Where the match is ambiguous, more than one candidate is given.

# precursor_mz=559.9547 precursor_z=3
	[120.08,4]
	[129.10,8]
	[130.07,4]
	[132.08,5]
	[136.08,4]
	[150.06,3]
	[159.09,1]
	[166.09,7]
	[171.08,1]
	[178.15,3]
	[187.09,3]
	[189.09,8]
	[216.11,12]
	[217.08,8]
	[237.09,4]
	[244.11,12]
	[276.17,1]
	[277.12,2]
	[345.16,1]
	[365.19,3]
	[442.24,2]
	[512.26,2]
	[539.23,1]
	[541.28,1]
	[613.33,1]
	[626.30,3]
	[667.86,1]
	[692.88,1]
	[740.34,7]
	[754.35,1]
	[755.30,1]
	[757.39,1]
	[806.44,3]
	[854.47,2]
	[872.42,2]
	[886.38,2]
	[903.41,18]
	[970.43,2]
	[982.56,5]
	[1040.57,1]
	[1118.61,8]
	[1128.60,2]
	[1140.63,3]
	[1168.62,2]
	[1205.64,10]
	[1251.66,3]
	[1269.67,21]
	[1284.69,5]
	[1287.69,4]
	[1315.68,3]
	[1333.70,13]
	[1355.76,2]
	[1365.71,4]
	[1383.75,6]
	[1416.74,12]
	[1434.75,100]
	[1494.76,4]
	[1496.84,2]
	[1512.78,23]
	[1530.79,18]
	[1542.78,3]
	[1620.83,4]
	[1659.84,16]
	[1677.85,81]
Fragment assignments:
1434.75	y12
1677.85	parent
1512.78	b13
1333.70	y11
244.11	b2
1416.74	y12-H2O
216.11	a2
1205.64	y10
166.09	y1
1620.83	y13
120.08	imm(F)
1494.76	b13-H2O
1365.71	b12-H2O
806.44	y7
277.12	y2-H2O
872.42	b7
345.16	b3
159.09	imm(W)
613.33	b10++
Assignment: GWTQGRWPKKSAEF (prob. 0.99)
Calculated mass: 1676.8423 Da; Intensity explained: 59%; Backbone bonds with an ion: 7 of 13; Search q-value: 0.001; Order not fixed by the main ion series: G5-W7, P8-K10, S11-E13
Apparently also in the isolation window: SEYNNFKSM [z=2] - y1 150.06, b2 217.08, y2 237.09, y3 365.19, y4 512.26, y5 626.30, y6 740.34, b6 755.30, y7 903.41, b8 970.43

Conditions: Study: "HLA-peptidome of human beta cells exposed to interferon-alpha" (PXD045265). Sampled organism(s): Homo sapiens. The experiment did not involve protease digestion of the sample. Instrument = Q Exactive HF.